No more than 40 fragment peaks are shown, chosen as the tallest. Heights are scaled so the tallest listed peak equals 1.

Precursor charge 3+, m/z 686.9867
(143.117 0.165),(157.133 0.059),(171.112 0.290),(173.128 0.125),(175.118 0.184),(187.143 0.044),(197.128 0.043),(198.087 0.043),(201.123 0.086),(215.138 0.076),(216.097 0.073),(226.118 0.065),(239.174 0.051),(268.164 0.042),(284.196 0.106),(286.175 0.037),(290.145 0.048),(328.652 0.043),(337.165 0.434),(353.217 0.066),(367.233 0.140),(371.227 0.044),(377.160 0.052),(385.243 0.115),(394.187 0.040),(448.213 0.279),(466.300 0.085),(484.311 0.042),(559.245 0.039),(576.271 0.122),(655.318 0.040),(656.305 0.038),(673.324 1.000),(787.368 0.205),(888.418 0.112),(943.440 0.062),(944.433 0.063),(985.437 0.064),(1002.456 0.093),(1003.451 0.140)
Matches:
* VAITVNDN[+0.9840]DLN[+0.9840]TNPQGTDR	35%
* VAITVN[+0.9840]DN[+0.9840]DLNTNPQGTDR	35%
* VAITVN[+0.9840]DNDLN[+0.9840]TNPQGTDR	25%
The site of the modification is ambiguous.
Protein: Uncharacterized protein (NVIE_016740, A0A060HS03); Residues: 849-867; Species: Nitrososphaera viennensis
Fragment ions for the first candidate: a2 (143.117); b2 (171.112); internal-TV-CO (173.128); y1 (175.118); internal-IT-CO (187.143); internal-IT-H2O (197.128); internal-TV (201.123); internal-IT (215.138); y4-NH3²⁺ (216.097); internal-PQ (226.118); internal-AIT-H2O (268.164); b3 (284.196); internal-AIT (286.175); y2 (290.145); y6-NH3²⁺ (328.652); y6²⁺ (337.165); b4-H2O (367.233); b4 (385.243); y7²⁺ (394.187); y4 (448.213); b5-H2O (466.300); b5 (484.311); y5-NH3 (559.245); y5 (576.271); y6-H2O (655.318); y6 (673.324); y7 (787.368); y8 (888.418); b9 (943.440); y9-H2O (985.437)

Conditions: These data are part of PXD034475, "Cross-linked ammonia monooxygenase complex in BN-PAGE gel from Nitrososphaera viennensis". Organism of origin: Nitrososphaera viennensis EN76. The sample: strain: EN76; material: membrane protein complex (ammonia monooxygenase band); treatment: DSSO cross-linking; medium: freshwater medium with ammonium chloride and pyruvate, continuous culture; extract: DDM membrane extract, BN-PAGE band 7. Proteolysis was carried out with trypsin. Mass spectrometer Q Exactive HF, fragmentation HCD.